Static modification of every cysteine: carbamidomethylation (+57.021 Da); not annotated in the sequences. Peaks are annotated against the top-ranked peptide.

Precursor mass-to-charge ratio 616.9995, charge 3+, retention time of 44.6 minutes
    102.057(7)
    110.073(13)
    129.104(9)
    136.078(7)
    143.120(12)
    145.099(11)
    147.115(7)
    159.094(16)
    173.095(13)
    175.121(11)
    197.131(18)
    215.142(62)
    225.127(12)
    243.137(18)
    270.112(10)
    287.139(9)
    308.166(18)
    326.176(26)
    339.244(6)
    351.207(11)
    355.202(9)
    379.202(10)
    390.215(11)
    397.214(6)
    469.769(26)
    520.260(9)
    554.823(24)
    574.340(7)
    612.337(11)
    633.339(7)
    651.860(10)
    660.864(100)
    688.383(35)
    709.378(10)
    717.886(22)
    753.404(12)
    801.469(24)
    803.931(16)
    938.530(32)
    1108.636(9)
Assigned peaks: 175.12 is y1, 390.22 is y3, 574.34 is y5, 688.38 is y6, 801.47 is y7, 938.53 is y8, 469.77 is y8^2, 1108.64 is y10, 554.82 is y10^2, 612.34 is y11^2, 660.86 is y12^2, 717.89 is y13^2, 753.40 is y14^2, 803.93 is y15^2, 243.14 is b2, 651.86 is y12-18^2, 709.38 is y13-17^2, 225.13 is b2-18, 326.18 is b3-18, 397.21 is b4-18, 102.06 is a1, 215.14 is a2, 145.10 is internal TA-28, 173.10 is internal TA, 270.11 is internal PDG, 287.14 is internal TAN, 520.26 is internal PDGIH, 110.07 is imm(H)
First choice: ELTANPDGIHINALSQR, 99%
PTMs: none
Formula: C78H129N25O27
Share of listed intensity explained: 81%
Bond coverage: 12 of 16
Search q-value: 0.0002
Order taken from the database: E1-L2, G8-I9, A13-L14, S15-Q16

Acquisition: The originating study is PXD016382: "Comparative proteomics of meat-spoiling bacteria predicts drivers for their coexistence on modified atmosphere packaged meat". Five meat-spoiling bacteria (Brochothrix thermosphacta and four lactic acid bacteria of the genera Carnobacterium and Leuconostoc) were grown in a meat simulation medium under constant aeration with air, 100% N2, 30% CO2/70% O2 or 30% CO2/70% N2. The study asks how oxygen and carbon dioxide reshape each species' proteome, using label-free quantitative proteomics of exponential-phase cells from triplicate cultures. The peptides come from proteins digested with trypsin. Fragmentation was carried out by HCD, with Q Exactive HF-X as the instrument.